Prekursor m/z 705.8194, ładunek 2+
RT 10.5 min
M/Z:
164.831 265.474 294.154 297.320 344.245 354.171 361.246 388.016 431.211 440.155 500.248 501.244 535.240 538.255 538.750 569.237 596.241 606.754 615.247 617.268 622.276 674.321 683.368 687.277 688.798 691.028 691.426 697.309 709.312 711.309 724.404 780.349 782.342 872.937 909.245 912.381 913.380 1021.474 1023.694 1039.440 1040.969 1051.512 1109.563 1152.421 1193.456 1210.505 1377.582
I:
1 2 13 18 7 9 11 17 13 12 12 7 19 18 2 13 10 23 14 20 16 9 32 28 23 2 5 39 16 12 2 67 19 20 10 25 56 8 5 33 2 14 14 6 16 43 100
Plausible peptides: {"SIGNQMASSSSDAR": "99%"}
Chemical formula: C53H91N19O24S
Precursor error: +2.7 ppm
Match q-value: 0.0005
Source protein: PUM-HD domain-containing protein (PDIGIT_LOCUS6953, A0A9W4UCX4)
Peak assignments:
  535.240 y5
  622.276 y6
  709.312 y7
  780.349 y8
  1039.440 y10
  1210.505 y12
  500.248 b5
  354.171 b4-18
  697.309 precursor-17^2

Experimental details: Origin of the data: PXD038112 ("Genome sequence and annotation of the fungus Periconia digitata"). Sample species: Periconia digitata. Recorded for this sample: strain: Y3 (CNCM I-4278); material: mycelium. Proteolysis was carried out with trypsin. What were the spectra measured on? timsTOF Pro.